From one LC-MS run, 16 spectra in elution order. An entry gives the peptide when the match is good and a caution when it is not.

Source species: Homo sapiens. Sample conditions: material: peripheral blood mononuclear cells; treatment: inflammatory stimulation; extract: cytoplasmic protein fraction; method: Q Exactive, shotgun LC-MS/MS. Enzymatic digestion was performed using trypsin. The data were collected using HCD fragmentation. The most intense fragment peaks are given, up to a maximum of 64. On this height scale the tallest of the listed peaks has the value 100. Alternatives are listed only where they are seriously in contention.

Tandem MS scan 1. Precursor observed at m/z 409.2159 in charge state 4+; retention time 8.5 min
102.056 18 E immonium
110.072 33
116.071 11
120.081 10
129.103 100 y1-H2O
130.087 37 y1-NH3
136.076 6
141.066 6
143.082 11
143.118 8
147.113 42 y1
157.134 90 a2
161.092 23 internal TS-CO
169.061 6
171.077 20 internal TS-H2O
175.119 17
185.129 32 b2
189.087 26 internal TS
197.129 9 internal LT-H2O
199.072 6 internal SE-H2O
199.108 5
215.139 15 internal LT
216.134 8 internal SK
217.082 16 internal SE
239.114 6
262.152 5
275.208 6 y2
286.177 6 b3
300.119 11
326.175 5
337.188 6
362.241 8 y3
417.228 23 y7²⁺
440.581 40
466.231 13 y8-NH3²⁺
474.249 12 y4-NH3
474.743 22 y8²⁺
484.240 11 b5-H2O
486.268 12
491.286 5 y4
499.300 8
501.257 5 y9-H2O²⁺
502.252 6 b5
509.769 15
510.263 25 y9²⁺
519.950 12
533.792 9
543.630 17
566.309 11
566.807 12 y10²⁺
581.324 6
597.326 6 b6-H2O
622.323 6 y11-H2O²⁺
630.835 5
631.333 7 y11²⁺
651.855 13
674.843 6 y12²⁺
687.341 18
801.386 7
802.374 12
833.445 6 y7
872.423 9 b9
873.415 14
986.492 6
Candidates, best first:
#1 ALTSELAN(+0.98)ARDESKK [0.98]
Formula: C67H116N20O27

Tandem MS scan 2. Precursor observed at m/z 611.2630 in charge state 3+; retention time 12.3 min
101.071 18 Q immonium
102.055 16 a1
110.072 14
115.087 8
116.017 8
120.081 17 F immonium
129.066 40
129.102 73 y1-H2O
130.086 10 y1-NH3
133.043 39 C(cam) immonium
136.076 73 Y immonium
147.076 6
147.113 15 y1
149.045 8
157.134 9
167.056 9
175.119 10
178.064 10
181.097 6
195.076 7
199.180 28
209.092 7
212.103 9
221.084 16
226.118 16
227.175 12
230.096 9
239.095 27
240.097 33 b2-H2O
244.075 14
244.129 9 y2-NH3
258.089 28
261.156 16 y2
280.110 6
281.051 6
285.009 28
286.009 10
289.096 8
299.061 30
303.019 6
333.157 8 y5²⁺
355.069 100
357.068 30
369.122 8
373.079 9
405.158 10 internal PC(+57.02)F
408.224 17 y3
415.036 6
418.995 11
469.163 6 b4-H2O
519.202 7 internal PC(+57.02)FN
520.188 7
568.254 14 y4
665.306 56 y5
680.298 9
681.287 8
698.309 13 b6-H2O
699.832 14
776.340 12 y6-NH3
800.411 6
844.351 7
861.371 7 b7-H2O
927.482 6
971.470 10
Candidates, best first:
#1 EQNDKTYC(+57.02)QPC(+57.02)FNK [0.90]
Formula: C76H114N22O27S2

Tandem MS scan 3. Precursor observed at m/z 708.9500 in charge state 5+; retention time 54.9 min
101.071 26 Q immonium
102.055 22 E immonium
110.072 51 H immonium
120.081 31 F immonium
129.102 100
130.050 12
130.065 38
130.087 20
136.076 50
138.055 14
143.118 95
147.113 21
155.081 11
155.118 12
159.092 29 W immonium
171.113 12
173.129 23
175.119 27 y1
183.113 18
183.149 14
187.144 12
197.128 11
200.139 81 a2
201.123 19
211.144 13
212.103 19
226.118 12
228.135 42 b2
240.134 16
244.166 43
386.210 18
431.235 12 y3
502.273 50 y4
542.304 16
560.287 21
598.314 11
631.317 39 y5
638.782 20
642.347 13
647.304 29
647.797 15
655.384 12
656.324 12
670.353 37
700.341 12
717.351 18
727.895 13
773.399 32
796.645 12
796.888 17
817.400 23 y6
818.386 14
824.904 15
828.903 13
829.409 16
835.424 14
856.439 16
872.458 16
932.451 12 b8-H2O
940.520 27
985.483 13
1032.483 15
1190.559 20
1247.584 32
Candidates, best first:
#1 NLEAQHKELEEKRRQ(+0.98)FEDEKANWEAQQR [0.20]
#2 NLEAQHKELEEKRRQFEDEKAN(+0.98)WEAQQR [0.20]
#3 NLEAQ(+0.98)HKELEEKRRQFEDEKANWEAQQR [0.15]
#4 NLEAQHKELEEKRRQFEDEKANWEAQQR isolated at M+1 [0.05]

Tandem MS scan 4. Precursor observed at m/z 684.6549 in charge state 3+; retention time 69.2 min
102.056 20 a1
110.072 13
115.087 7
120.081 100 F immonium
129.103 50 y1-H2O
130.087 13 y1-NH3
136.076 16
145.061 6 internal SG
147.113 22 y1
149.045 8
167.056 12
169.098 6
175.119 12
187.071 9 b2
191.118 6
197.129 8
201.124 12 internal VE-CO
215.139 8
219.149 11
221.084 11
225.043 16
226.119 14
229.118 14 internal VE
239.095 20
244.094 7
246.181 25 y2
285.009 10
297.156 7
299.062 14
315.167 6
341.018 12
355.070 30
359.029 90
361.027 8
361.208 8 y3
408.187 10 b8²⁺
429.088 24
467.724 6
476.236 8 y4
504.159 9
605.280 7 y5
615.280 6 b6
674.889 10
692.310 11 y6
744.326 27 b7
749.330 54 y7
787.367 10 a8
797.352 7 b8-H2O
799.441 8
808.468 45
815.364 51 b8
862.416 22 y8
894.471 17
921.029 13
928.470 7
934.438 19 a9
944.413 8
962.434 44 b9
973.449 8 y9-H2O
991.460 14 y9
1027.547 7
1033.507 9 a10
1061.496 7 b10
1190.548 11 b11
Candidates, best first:
#1 EGRQSGEAFVELGSEDDVK [0.99]
Formula: C85H134N24O35

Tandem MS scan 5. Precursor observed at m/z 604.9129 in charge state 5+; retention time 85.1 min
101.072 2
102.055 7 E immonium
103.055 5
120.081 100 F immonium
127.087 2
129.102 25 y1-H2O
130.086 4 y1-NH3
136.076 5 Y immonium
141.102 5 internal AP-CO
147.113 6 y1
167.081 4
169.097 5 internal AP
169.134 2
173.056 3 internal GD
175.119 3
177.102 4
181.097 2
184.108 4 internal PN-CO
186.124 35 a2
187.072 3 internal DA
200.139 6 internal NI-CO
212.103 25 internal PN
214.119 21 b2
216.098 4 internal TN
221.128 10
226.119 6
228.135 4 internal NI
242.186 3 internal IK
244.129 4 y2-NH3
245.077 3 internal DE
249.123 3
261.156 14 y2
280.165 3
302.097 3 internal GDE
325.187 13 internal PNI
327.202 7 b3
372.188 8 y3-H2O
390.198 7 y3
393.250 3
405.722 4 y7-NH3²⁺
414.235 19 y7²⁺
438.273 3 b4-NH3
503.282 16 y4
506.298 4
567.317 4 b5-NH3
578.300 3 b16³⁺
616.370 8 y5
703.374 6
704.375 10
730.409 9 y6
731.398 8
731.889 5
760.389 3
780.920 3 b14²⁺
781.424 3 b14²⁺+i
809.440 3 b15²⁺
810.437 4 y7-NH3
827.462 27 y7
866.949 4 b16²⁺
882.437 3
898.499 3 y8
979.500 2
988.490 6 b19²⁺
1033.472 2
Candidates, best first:
#1 NVIKEKYGKDATNVGDEGGFAPNILENK [0.99]
Formula: C132H210N36O45

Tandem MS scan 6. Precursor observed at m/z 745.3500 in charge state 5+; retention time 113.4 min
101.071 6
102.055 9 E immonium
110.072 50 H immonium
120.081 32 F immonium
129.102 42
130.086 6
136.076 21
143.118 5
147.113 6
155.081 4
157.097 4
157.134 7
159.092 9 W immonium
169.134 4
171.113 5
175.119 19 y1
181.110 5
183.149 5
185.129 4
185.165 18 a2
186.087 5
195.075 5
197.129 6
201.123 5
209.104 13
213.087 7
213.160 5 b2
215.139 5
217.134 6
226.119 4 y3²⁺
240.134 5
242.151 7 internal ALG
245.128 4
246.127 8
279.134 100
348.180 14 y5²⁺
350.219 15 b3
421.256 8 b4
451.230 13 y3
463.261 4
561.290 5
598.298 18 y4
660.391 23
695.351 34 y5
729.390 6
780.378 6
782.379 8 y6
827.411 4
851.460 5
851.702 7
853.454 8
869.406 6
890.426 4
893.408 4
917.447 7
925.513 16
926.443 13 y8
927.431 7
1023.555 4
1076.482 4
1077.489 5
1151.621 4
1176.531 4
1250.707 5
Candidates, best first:
#1 VIHALGQ(+0.98)SWHPEHFVC(+57.02)THC(+57.02)KEEIGSSPFFER [0.65]
#2 VIHALGQSWHPEHFVC(+57.02)THC(+57.02)KEEIGSSPFFER isolated at M+1 [0.25]
Either deamidation, or the instrument picked a heavier isotope.

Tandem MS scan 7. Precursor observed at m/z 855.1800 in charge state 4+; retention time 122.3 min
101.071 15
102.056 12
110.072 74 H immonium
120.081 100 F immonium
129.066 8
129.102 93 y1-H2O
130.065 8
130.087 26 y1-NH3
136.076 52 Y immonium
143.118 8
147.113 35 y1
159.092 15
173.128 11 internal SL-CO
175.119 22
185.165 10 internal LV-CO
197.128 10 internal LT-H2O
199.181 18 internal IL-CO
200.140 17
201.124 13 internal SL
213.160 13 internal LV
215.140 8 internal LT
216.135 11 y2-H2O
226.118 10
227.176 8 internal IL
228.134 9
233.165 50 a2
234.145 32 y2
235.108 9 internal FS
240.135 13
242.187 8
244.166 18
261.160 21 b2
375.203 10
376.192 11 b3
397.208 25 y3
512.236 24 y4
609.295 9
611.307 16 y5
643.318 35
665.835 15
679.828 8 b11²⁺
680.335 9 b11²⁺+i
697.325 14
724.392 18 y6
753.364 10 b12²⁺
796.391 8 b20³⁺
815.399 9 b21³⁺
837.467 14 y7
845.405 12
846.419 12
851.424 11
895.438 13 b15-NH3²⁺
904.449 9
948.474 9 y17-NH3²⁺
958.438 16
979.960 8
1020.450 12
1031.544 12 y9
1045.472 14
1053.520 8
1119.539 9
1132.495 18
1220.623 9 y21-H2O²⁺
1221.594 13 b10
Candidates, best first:
#1 LFDANKDRFNHFSLTLN(+0.98)TNHGHILVDYSK [0.40]
#2 LFDANKDRFNHFSLTLNTN(+0.98)HGHILVDYSK [0.40]
#3 LFDAN(+0.98)KDRFNHFSLTLNTNHGHILVDYSK [0.05]
#4 LFDANKDRFN(+0.98)HFSLTLNTNHGHILVDYSK [0.05]
Too few site-determining ions to place the modification firmly.

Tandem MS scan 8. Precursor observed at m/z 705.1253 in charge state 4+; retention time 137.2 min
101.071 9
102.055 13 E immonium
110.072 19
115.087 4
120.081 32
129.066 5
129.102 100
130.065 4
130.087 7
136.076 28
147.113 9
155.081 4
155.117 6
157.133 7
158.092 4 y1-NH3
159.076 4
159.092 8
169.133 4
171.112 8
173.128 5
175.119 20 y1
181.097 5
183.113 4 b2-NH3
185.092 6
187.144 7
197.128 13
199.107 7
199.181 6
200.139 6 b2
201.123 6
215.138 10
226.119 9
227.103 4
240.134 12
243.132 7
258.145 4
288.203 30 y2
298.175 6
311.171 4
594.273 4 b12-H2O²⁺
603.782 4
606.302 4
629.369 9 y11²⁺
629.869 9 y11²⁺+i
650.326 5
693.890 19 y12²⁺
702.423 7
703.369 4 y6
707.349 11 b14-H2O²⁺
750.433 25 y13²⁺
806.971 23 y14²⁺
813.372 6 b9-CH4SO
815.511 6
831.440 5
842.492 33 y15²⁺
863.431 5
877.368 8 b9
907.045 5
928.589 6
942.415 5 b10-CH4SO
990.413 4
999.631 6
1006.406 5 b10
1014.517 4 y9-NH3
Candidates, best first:
#1 KAM(+15.99)EGAGTDEKALIEILATRTNAEIR [0.90]
Formula: C118H205N35O42S

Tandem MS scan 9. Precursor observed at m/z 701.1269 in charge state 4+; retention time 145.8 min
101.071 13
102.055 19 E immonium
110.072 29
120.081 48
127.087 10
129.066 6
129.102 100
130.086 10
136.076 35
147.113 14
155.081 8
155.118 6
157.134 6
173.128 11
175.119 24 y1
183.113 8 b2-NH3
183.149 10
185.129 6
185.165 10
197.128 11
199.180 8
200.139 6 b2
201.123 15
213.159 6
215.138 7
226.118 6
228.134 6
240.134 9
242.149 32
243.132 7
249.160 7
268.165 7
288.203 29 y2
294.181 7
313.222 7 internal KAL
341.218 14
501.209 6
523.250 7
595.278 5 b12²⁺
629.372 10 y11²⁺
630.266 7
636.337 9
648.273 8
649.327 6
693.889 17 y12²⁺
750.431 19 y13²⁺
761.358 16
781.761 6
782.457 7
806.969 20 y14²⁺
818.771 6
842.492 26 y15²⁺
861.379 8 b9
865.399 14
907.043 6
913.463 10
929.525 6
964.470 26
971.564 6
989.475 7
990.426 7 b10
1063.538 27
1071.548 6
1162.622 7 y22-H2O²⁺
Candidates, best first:
#1 KAMEGAGTDEKALIEILATRTNAEIR [0.90]
Formula: C118H205N35O41S

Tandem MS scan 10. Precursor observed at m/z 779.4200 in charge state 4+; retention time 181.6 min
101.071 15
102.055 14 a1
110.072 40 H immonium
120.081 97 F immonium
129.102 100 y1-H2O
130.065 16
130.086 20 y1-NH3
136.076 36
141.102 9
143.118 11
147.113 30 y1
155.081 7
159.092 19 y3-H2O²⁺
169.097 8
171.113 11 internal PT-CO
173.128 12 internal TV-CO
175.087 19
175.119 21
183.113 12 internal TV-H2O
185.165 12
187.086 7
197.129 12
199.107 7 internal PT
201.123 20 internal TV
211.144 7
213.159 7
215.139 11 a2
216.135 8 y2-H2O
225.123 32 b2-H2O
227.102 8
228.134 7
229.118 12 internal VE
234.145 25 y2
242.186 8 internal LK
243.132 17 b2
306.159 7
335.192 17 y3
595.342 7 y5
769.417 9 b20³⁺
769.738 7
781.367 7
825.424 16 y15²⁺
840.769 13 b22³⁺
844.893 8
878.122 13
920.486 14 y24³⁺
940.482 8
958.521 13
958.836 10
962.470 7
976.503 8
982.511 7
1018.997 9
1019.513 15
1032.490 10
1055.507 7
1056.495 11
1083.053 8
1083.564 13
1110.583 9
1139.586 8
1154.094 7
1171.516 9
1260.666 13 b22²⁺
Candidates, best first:
#1 (+42.01)-SILKIHAREIFDSRGNPTVEVDLFTSK [0.90]
Formula: C139H224N38O43

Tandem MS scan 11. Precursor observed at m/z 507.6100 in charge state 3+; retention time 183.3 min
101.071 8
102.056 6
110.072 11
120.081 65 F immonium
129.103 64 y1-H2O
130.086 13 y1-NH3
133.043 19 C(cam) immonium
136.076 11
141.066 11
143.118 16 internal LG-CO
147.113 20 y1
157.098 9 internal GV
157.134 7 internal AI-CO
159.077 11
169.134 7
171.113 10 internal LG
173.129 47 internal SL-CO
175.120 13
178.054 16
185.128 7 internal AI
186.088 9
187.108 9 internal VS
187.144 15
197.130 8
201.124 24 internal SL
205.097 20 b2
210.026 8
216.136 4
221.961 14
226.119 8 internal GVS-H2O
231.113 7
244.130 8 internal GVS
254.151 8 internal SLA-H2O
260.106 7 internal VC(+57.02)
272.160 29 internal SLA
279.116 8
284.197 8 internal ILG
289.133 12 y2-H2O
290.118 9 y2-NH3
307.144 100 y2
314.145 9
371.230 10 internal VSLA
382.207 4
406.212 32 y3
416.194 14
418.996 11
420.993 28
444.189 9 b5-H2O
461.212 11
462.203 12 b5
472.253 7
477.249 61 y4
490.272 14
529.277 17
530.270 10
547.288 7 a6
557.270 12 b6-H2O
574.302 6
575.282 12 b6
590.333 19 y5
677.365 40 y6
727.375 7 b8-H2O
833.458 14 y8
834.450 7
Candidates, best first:
#1 FGAN(+0.98)AILGVSLAVC(+57.02)K [0.99]
Formula: C68H113N17O20S

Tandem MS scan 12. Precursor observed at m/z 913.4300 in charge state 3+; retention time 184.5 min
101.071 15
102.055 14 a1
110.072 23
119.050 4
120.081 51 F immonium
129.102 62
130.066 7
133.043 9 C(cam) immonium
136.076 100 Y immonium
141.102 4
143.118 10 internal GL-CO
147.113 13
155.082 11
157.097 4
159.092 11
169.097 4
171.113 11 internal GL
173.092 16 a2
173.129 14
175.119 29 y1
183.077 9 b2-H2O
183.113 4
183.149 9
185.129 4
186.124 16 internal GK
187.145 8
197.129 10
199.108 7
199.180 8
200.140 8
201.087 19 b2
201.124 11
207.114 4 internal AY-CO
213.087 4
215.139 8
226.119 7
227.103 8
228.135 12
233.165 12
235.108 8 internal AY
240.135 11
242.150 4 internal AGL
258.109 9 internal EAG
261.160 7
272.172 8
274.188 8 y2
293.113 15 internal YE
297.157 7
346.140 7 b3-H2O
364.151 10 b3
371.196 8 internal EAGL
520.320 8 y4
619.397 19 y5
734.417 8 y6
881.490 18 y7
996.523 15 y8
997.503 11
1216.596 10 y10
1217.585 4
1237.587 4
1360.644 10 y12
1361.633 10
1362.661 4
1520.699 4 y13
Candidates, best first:
#1 EAYEAGLIGKN(+0.98)AC(+57.02)GSGYDFDVFVVR [0.95]
Formula: C122H180N30O40S

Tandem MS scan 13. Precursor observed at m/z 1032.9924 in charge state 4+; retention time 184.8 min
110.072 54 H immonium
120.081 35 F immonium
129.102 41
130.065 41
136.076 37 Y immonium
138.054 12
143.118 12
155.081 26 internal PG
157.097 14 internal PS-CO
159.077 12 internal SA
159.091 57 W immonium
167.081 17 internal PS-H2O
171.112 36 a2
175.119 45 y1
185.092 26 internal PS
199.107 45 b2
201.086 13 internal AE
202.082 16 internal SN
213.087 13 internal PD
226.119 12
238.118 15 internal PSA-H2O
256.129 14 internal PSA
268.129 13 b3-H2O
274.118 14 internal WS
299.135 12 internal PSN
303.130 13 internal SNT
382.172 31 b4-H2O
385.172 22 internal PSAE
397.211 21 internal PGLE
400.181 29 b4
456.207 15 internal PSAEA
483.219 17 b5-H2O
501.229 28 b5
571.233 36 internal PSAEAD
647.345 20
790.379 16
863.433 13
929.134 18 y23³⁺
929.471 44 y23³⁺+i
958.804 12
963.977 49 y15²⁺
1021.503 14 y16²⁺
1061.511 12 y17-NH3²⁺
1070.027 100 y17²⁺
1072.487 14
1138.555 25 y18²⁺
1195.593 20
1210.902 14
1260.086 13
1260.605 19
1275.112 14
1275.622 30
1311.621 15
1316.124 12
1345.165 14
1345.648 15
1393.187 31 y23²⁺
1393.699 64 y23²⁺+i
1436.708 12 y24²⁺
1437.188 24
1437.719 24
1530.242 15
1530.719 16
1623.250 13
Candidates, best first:
#1 TPSNTPSAEADWSPGLELHPDYKTWGPEQVC(+57.02)SFLRR [0.90]
Formula: C183H270N50O58S

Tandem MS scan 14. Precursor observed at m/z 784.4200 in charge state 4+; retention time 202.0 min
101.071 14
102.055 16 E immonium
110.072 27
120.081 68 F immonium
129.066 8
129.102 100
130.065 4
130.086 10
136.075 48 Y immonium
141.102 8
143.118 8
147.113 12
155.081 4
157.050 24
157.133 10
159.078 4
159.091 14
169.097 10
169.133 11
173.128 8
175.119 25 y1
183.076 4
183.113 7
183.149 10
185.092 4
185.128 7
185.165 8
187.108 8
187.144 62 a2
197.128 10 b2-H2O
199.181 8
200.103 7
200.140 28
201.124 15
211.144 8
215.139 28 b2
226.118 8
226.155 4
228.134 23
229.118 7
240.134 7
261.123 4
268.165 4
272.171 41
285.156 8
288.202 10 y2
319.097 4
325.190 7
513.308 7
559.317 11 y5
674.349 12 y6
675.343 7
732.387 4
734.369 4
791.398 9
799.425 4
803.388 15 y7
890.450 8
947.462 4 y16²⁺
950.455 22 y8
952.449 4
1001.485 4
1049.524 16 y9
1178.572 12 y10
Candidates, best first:
#1 TLLAKNLPYKVTQ(+0.98)DELKEVFEDAAEIR [0.60]
#2 TLLAKN(+0.98)LPYKVTQDELKEVFEDAAEIR [0.25]
Too few site-determining ions to place the modification firmly.

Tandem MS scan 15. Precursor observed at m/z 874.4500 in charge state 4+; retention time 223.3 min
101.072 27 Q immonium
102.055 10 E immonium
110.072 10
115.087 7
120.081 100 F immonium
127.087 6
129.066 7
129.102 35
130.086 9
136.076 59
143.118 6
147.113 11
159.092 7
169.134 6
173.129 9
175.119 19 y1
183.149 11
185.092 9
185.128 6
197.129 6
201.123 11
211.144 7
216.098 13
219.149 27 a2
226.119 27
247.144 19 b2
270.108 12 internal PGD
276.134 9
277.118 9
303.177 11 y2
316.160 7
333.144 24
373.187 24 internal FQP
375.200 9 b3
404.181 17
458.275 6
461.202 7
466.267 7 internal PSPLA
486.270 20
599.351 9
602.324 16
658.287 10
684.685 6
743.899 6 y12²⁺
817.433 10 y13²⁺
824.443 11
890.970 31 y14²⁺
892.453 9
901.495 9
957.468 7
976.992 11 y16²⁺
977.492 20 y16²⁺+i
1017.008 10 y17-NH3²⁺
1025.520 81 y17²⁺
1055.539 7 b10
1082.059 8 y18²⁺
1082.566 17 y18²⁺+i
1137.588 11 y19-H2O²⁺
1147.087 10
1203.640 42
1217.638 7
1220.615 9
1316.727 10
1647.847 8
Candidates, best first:
#1 VFQPSPLASQFELPGDFFNLTAEEIKREQR isolated at M+1 [0.90]
Formula: C159H241N41O48

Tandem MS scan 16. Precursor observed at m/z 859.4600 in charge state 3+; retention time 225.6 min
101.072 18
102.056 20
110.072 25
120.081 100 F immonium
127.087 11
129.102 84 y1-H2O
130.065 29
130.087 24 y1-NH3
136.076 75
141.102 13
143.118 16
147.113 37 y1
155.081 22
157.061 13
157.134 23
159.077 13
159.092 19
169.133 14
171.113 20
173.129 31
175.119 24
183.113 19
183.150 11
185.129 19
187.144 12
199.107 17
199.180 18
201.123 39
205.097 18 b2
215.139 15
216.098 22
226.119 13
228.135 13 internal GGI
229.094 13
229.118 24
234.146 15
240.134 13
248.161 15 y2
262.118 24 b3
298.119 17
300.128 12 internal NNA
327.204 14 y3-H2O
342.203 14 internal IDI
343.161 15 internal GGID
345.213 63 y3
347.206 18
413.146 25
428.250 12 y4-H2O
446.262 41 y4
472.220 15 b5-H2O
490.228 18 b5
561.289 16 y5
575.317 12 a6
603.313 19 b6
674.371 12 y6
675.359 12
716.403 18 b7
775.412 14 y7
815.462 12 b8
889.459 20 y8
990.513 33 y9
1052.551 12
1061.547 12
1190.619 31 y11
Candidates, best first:
#1 FGGIDILVNNASAISLTNTLDTPTK isolated at M+1 [0.90]
Formula: C113H187N29O39